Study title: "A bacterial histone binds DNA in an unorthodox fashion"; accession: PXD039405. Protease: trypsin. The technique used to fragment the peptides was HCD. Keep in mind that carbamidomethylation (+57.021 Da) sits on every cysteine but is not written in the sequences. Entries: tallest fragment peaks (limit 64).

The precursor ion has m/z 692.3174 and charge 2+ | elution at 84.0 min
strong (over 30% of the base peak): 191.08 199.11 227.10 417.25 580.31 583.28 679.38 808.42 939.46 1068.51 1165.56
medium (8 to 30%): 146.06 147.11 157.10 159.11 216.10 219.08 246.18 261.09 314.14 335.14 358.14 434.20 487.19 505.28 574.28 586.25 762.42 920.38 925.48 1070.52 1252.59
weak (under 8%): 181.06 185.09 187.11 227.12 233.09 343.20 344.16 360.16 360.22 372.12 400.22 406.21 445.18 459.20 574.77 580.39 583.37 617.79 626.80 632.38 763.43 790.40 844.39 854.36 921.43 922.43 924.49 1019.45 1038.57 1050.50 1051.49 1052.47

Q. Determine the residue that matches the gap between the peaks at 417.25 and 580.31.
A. The gap amounts to 163.06; the matching residue is tyrosine (Y) at residue mass 163.06.

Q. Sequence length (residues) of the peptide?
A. The peptide has 12 residues.

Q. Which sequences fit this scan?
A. MSPEMEVYGNVK
Estimated probability: 99%

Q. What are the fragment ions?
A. y1 147.11; SP-CO internal 157.10; SP internal 185.09; a2 191.08; PE-CO internal 199.11; b2 219.08; PE internal 227.10; EM-CO internal 233.09; y2 246.18; EM internal 261.09; SPE internal 314.14; YGN internal 335.14; y3-NH3 343.20; PEM internal 358.14; MEV internal 360.16; y3 360.22; y4-NH3 400.22; y4 417.25; VYGN internal 434.20; b4 445.18; PEME internal 487.19; y10-H2O(2+) 574.28; y10-NH3(2+) 574.77; y5 580.31; y10(2+) 583.28; PEMEV internal 586.25; y11-H2O(2+) 617.79; y11(2+) 626.80; y6 679.38; y7-H2O 790.40; y7 808.42; y8-NH3 922.43; y8 939.46; y9-H2O 1050.50; y9 1068.51; y10 1165.56; y11 1252.59

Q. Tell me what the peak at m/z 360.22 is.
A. The signal at m/z 360.22 corresponds to y3, namely the last 3 residues (NVK), charge 1+.

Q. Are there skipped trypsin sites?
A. None present.

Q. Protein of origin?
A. Major outer membrane protein (Bd0427, Q6MQN4, Bdellovibrio bacteriovorus), residues 201 to 212.

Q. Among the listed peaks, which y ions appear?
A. y1, y2, y3, y4, y5, y6, y7, y8, y9, y10 and y11.